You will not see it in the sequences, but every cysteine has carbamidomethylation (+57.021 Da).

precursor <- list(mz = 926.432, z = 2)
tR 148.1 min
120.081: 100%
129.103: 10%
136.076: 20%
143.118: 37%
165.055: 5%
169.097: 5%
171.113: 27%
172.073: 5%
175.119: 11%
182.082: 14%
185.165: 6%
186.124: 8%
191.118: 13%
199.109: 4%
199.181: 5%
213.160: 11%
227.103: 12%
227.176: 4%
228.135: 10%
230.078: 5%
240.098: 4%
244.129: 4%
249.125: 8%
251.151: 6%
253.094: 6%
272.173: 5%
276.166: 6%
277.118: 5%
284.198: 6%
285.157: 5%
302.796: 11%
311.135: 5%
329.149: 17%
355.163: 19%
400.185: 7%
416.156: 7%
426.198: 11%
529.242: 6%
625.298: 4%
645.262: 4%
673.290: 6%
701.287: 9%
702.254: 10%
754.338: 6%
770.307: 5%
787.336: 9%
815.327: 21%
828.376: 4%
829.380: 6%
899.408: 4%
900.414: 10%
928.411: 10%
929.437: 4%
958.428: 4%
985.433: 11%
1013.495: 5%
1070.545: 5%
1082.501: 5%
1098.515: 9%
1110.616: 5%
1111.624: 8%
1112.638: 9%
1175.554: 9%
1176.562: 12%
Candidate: GILNGDYDHLPEQAFY, probability 0.85
Modified residues: none | Theoretical neutral mass: 1850.8475 Da | Matched intensity: 47% | Species: Proteus mirabilis | Precursor neutral mass: 1850.849 Da | Order taken from the database: G1-I2, N4-H9, P11-Q13
Peak labels: 182.082 -> y1 | 329.149 -> y2 | 400.185 -> y3 | 754.338 -> y6 | 171.113 -> b2 | 284.198 -> b3 | 985.433 -> b9 | 1098.515 -> b10 | 311.135 -> y2-H2O | 143.118 -> a2 | 285.157 -> internal-LNG | 355.163 -> internal-PEQ | 416.156 -> internal-YDH | 426.198 -> internal-PEQA | 529.242 -> internal-YDHL | 120.081 -> imm(F) | 136.076 -> imm(Y)

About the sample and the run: The study covers Candida albicans and Proteus mirabilis HI4320. Recorded for this sample: strain: HI4320; medium: KBM cell culture medium; treatment: none (unconditioned medium); time: 5 h. Proteins were digested with trypsin. Note that the instrument was Q Exactive HF.